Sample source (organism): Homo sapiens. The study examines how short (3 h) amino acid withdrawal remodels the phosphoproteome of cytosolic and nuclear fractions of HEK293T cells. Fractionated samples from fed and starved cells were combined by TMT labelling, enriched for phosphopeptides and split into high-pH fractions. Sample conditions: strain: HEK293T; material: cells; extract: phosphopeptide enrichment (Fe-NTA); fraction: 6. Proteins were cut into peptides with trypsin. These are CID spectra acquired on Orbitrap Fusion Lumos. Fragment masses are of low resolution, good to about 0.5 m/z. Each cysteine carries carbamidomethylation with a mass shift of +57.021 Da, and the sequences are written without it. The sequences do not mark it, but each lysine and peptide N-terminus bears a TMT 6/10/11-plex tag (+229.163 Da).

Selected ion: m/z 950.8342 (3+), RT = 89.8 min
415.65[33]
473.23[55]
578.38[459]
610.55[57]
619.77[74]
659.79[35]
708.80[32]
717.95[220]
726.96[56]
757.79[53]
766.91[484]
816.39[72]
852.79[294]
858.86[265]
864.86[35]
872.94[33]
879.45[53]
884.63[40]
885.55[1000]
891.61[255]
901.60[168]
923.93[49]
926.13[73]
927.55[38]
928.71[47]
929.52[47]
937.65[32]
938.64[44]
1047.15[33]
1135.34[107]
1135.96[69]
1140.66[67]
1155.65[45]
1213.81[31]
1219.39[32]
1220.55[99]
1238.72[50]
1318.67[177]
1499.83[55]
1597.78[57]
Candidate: S[Phospho]ARLS[Phospho]AMLVPVT[Phospho]PEVKPK (confidence 0.65); something else (confidence 0.35)
Observed mass: 2849.481 Da
Fragment assignments:
| m/z | ion |
|---|---|
| 766.91 | y(9)^2+ |
| 578.38 | y(6)^2+ |
| 717.95 | y(9)-98^2+ |
| 1318.67 | b(9) |
| 1220.55 | b(9)-98 |
| 816.39 | y(10)^2+ |
| 1140.66 | b(16)-98^2+ |
| 1597.78 | b(12)-98 |
| 473.23 | y(2) |
| 1238.72 | y(7)-98 |
| 1155.65 | y(6) |
| 938.64 | y(12)^2+ |
| 872.94 | y(11)^2+ |